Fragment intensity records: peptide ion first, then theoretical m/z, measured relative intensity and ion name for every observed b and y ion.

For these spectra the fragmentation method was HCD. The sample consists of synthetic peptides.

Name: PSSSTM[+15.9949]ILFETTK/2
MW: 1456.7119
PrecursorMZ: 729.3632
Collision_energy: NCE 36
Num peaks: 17
147.1128 52 y1+
185.0921 94 b2+
248.1605 58 y2+
272.1241 21 b3+
349.2082 65 y3+
359.1561 13 b4+
478.2508 53 y4+
625.3192 100 y5+
720.3232 22 b7+
738.4033 96 y6+
833.4073 13 b8+
851.4873 51 y7+
998.5227 12 y8+
1099.5704 11 y9+
1186.6024 5 y10+
1273.6344 12 y11+
1360.6665 13 y12+

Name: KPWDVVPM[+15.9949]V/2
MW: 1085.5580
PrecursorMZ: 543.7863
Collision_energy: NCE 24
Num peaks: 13
118.0863 2 y1+
226.1550 1 b2+
265.1216 4 y2+
362.1744 78 y3+
411.7291 10 b7++
412.2343 4 b3+
461.2428 3 y4+
485.2468 12 b8++
527.2612 1 b4+
626.3297 5 b5+
725.3981 100 b6+
822.4509 2 b7+
969.4863 7 b8+

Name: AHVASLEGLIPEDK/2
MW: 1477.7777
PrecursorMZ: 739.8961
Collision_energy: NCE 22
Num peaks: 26
147.1128 3 y1+
209.1033 44 b2+
262.1397 7 y2+
308.1717 39 b3+
379.2088 17 b4+
391.1823 1 y3+
466.2408 6 b5+
488.2351 100 y4+
579.3250 8 b6+
601.3192 10 y5+
635.8481 1 y12++
704.3776 10 y13++
708.3675 13 b7+
714.4033 2 y6+
765.3890 4 b8+
771.4247 15 y7+
878.4730 19 b9+
900.4673 12 y8+
991.5571 61 b10+
1013.5513 6 y9+
1088.6099 1 b11+
1100.5834 16 y10+
1171.6205 31 y11+
1217.6525 3 b12+
1270.6890 32 y12+
1332.6794 2 b13+

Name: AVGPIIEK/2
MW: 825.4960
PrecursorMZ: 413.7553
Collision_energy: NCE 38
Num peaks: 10
147.1128 67 y1+
171.1128 62 b2+
228.1343 5 b3+
276.1554 70 y2+
300.1918 23 y5++
389.2395 100 y3+
502.3235 28 y4+
599.3763 22 y5+
656.3978 73 y6+
755.4662 4 y7+

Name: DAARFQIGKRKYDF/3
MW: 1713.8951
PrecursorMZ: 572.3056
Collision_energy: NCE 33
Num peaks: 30
166.0863 100 y1+
187.0713 48 b2+
207.6084 3 b4++
258.1085 4 b3+
281.1132 31 y2+
281.1426 2 b5++
345.1719 23 b6++
364.6899 3 y5++
414.2096 16 b4+
428.7374 6 y6++
457.2481 20 y7++
494.2722 4 b9++
513.7902 9 y8++
561.2780 27 b5+
577.8195 6 y9++
636.3702 40 b11++
651.3537 14 y10++
689.3365 74 b6+
717.9019 49 b12++
728.3726 13 y5+
729.4042 7 y11++
764.9228 46 y12++
775.4153 78 b13++
800.4413 7 y13++
802.4206 9 b7+
856.4676 10 y6+
859.4421 6 b8+
913.4890 43 y7+
987.5370 3 b9+
1026.5731 9 y8+

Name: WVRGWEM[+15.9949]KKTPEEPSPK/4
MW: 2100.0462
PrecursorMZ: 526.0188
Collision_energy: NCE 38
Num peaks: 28
147.1128 30 y1+
214.6288 13 y4++
244.1656 100 y2+
331.1976 20 y3+
392.1978 14 y7++
407.7034 2 b6++
428.2504 42 y4+
429.8920 2 y11+++
442.2561 3 b3+
442.7216 6 y8++
499.2776 6 b4+
515.5941 2 b12+++
557.2930 7 y5+
558.6083 3 b13+++
570.8166 2 y10++
590.9592 2 b14+++
609.3160 4 b9++
638.9963 5 y16+++
644.3343 3 y11++
659.8399 4 b10++
685.3569 9 b5+
686.3356 7 y6+
772.8876 3 b12++
783.3883 24 y7+
814.3995 12 b6+
837.4089 4 b13++
884.4360 10 y8+
1012.5309 3 y9+

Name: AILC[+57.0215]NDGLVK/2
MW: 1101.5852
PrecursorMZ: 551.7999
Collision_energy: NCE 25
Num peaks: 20
147.1128 7 y1+
185.1284 53 b2+
246.1812 4 y2+
298.2125 11 b3+
359.2653 1 y3+
403.1973 4 y7++
416.2867 4 y4+
458.2432 2 b4+
459.7393 100 y8++
516.2813 7 y9++
531.3137 3 y5+
572.2861 1 b5+
645.3566 19 y6+
687.3130 1 b6+
744.3345 1 b7+
805.3873 48 y7+
857.4186 1 b8+
918.4713 73 y8+
956.4870 1 b9+
1031.5554 1 y9+